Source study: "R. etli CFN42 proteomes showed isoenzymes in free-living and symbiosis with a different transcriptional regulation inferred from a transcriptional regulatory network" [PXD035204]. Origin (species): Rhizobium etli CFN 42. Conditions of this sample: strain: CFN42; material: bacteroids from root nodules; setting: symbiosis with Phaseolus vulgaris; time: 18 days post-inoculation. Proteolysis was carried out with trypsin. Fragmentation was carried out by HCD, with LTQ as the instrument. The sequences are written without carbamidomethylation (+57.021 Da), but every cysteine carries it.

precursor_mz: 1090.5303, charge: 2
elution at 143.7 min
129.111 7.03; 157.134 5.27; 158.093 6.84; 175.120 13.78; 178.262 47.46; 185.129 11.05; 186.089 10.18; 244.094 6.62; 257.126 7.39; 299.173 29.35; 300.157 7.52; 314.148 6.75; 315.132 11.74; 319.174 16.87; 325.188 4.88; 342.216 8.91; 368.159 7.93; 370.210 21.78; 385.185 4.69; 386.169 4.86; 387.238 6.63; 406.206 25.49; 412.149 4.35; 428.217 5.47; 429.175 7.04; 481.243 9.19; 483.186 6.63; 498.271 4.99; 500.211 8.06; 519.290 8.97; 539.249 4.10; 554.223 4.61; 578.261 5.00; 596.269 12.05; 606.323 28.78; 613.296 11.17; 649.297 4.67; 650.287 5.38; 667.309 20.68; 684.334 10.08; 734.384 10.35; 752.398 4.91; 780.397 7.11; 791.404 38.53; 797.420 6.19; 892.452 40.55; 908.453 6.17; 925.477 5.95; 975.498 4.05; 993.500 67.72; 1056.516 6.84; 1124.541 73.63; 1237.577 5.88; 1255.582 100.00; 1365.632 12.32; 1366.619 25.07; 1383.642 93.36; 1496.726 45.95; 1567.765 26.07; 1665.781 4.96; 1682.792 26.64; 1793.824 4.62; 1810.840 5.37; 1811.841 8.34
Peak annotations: 1255.582 [y12+], 1383.642 [y13+], 1124.541 [y11+], 993.500 [y10+], 1496.726 [y14+], 892.452 [y9+], 791.404 [y8+], 299.173 [b3+], 606.323 [y6+], 1682.792 [y16+], 1567.765 [y15+], 406.206 [y4+], 1366.619 [y13-NH3+], 370.210 [b4+], 667.309 [b7-NH3+], 319.174 [y3+], 175.120 [y1+], 1365.632 [y13-H2O+], 596.269 [b6-NH3+], 315.132 [int. AQD], 613.296 [b6+], 185.129 [b2+], 734.384 [y7+], 186.089 [int. AN], 684.334 [b7+], 481.243 [b5-NH3+], 519.290 [y5+], 342.216 [a4+], 1811.841 [y17+ isotope], 300.157 [int. DAL], 257.126 [int. ANA], 780.397 [b8-NH3+], 429.175 [int. NAQD], 158.093 [y1-NH3+], 1056.516 [b10+], 314.148 [int. NAQ], 244.094 [int. QD], 797.420 [b8+], 908.453 [b9-NH3+], 925.477 [b9+], 1237.577 [y12-H2O+], 428.217 [int. QDAL], 1810.840 [y17+], 157.134 [a2+], 498.271 [b5+], 386.169 [int. AQDA], 385.185 [int. ANAQ], 1793.824 [y17-NH3+], 975.498 [y10-H2O+]
Candidate: LANAQDALQMMTTGQSLSGSR - high
PTMs: none
Molecular formula: C87H150N28O33S2
Theoretical neutral mass: 2179.0362 Da
Precursor error: +4.5 ppm
Cleavages seen: 18 of 20
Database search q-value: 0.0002
Species: Rhizobium etli